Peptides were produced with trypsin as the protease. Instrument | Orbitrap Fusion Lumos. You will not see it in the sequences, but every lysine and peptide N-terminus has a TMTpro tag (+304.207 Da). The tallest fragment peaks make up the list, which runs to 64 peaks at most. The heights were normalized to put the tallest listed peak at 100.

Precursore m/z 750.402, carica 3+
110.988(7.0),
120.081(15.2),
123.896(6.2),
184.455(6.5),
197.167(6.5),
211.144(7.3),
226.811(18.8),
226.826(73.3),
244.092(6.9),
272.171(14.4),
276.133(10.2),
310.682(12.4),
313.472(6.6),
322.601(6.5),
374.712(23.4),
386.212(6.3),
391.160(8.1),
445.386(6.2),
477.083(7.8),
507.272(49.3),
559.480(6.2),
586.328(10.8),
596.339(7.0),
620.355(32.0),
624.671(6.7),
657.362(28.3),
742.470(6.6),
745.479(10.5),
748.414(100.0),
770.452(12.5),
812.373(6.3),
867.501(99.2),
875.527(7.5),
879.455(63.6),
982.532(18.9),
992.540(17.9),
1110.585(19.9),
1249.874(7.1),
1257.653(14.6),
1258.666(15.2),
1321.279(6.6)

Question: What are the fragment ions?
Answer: 272.171 y2, 386.212 y3, 586.328 y5, 657.362 y6, 770.452 y7, 867.501 y8, 982.532 y9, 1110.585 y10, 1257.653 y11, 507.272 b2, 620.355 b3, 748.414 b4, 879.455 b5, 992.540 b6, 211.144 internal-PL, 244.092 internal-QD, 276.133 internal-FQ, 391.160 internal-FQD, 596.339 internal-PLASLN, 120.081 imm(F), 1258.666 y11 13C

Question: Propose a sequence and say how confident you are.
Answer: {"SDIQMIFQDPLASLNPR": "firm, 99%"}

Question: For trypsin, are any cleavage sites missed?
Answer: No missed cleavages.

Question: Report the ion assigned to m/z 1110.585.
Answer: That peak, m/z 1110.585, is y10: the last 10 residues (QDPLASLNPR), charge 1+.

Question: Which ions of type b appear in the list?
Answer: b2, b3, b4, b5 and b6.

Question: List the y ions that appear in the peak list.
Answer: y2, y3, y5, y6, y7, y8, y9, y10 and y11.